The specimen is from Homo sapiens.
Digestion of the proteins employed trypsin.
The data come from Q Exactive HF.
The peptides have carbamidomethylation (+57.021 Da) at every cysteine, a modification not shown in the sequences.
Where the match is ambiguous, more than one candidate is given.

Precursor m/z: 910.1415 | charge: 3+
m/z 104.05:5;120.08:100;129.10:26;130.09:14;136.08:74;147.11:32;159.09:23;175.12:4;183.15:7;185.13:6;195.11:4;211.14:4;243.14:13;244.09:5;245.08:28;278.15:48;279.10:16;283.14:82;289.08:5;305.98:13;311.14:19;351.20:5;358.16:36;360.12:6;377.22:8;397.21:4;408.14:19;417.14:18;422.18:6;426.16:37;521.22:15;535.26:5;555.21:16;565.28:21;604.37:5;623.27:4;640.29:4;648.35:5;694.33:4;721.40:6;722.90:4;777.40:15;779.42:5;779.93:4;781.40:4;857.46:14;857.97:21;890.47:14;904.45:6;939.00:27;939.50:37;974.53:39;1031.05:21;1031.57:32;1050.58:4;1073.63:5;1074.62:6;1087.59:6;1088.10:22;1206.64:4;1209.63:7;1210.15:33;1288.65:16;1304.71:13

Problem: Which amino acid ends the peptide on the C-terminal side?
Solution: Lysine [K].

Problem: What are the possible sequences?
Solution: FYDELLAYGVLRPLSSPIEGMVMK
Confidence: near certain

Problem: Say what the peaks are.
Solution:
y1: 147.11
y2: 278.15
y3: 377.22
y5: 565.28
y5 2+: 283.14
y6: 694.33
y8: 904.45
y12: 1288.65
y13 2+: 722.90
y14 2+: 779.42
y16 2+: 857.46
y17 2+: 939.00
y18 2+: 974.53
y19 2+: 1031.05
y20 2+: 1087.59
y22 2+: 1209.63
b2: 311.14
b3: 426.16
b4: 555.21
y1-H2O: 129.10
y1-NH3: 130.09
int(PL-CO): 183.15
int(LA): 185.13
int(PL): 211.14
int(DE): 245.08
int(YD): 279.10
int(DEL): 358.16
int(PIEG): 397.21
int(YDE): 408.14
int(YDEL): 521.22
imm M: 104.05
imm F: 120.08
imm Y: 136.08
y16 2+ isotope: 857.97
y17 2+ isotope: 939.50

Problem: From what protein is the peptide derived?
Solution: Renalase (RNLS, Q5VYX0), residues 76 to 99.

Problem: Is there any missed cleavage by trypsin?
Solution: No, none.

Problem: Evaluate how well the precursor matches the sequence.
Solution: The theoretical m/z is 910.1411, which gives an error of +0.4 ppm.